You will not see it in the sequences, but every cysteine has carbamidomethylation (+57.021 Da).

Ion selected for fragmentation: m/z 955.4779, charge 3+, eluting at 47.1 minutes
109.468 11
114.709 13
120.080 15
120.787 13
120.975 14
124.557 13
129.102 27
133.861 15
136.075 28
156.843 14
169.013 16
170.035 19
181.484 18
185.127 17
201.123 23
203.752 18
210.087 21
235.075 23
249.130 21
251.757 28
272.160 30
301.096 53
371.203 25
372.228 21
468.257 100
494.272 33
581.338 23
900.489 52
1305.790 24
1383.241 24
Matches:
1. IGTLVGEEAGGM(ox)NVSYGDVVGYVLPHSK, 0.60
Precursor neutral mass: 2863.412 Da
Matched peaks: y3 = 371.20 | y4 = 468.26 | y5 = 581.34 | y8 = 900.49 | b3 = 272.16 | y1-H2O = 129.10 | Y immonium = 136.08

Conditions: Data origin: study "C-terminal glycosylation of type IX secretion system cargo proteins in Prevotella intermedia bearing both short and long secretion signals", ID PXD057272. Organism of origin: Prevotella intermedia ATCC 25611 = DSM 20706. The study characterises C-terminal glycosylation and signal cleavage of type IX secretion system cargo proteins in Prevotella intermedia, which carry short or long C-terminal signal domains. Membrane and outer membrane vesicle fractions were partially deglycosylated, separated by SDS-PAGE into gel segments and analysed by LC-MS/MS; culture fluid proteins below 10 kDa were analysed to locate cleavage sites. Sample details: strain: ATCC 25611; medium: brain-heart infusion and tryptic soy broth with hemin, vitamin K and cysteine; time: 24 h growth. The sample was digested using trypsin. Spectra from Orbitrap Fusion Lumos.